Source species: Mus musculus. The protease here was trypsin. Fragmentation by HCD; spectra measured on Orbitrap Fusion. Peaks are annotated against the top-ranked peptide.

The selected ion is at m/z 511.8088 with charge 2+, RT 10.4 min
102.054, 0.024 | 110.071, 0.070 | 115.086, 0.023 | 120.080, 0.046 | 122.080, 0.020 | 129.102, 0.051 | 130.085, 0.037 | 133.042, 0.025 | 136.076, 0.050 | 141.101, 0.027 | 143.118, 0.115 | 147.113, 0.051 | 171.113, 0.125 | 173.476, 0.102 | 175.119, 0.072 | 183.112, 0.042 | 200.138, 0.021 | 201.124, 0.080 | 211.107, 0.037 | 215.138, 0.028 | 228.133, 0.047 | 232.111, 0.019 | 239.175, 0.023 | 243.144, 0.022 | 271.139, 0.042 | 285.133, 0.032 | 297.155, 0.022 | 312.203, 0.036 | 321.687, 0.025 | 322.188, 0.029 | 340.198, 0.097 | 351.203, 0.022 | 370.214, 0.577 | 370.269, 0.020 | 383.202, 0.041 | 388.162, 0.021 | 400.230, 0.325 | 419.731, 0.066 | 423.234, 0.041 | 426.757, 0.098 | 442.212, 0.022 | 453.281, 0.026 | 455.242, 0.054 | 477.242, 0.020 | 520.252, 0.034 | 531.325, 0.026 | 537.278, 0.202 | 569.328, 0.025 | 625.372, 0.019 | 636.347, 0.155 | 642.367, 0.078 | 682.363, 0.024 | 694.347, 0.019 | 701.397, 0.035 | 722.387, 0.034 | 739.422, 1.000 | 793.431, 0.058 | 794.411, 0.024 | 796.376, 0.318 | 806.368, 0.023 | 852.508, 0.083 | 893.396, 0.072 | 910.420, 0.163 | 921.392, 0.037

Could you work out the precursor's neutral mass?
Take the m/z, subtract 1.00728, multiply what remains by 2, and you get 1021.603 Da.

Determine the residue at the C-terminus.
Residue: arginine (R).

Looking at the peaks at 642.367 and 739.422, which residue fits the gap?
The interval measures 97.055 and matches proline (P), residue mass 97.053.

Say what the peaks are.
175.119 y1 +R
400.230 y4 +PGA
642.367 y5 +K(gg)
321.687 y5²⁺
739.422 y6 +P
370.214 y6²⁺
852.508 y7 +L
426.757 y7²⁺
171.113 b2 +GL
383.202 y4-NH3
722.387 y6-NH3
143.118 a2
312.203 int. PK(gg)-CO
340.198 int. PK(gg)
453.281 int. LPK(gg)

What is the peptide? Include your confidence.
GLLPK(gg)PGAR
Posterior probability: 99%

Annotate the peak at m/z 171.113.
m/z 171.113 is identified as b2, representing the first 2 residues (GL), charge 1+.

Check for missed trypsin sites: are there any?
Count: 0.

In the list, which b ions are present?
b2.